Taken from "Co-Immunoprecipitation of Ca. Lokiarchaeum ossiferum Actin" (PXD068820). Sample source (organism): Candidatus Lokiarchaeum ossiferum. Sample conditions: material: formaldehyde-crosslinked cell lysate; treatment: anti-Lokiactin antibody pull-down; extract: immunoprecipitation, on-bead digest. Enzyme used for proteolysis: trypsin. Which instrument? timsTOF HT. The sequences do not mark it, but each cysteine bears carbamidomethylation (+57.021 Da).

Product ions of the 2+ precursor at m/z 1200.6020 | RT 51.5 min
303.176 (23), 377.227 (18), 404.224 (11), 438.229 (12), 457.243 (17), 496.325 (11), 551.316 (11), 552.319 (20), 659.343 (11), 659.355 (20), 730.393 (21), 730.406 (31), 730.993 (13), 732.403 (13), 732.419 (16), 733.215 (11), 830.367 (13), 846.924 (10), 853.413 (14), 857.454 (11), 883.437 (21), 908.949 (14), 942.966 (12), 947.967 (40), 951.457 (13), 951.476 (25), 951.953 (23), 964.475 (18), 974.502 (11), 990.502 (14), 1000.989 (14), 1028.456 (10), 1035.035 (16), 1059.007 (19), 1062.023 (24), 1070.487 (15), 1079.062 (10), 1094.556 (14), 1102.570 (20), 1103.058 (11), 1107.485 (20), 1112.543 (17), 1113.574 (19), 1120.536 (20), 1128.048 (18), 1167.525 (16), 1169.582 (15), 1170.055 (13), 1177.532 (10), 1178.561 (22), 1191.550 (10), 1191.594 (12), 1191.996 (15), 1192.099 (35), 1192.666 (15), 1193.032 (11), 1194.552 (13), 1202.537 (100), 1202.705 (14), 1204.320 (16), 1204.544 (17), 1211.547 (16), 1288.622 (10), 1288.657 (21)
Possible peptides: {"GIINGLGEEAGTGEICVAGPQVMK": "fairly high, 90%"}
Monoisotopic mass: 2399.1825 Da
Precursor mass error: +2.9 ppm
Share of listed intensity explained: 23%
Cleavages seen: 8 of 23
Residues the ladder does not order: G1-I3, N4-E9, A10-T12, I15-V17, G19-Q21, V22-K24
Matched peaks: 377.227 is y3, 659.355 is y6, 730.393 is y7, 1102.570 is y10, 1288.622 is y12, 1059.007 is y21++, 883.437 is b9, 1112.543 is b12, 1169.582 is b13, 964.475 is y19-H2O++, 438.229 is b5-NH3, 551.316 is b6-NH3, 1094.556 is b12-H2O, 1191.594 is prec-H2O++, 1192.099 is prec-NH3++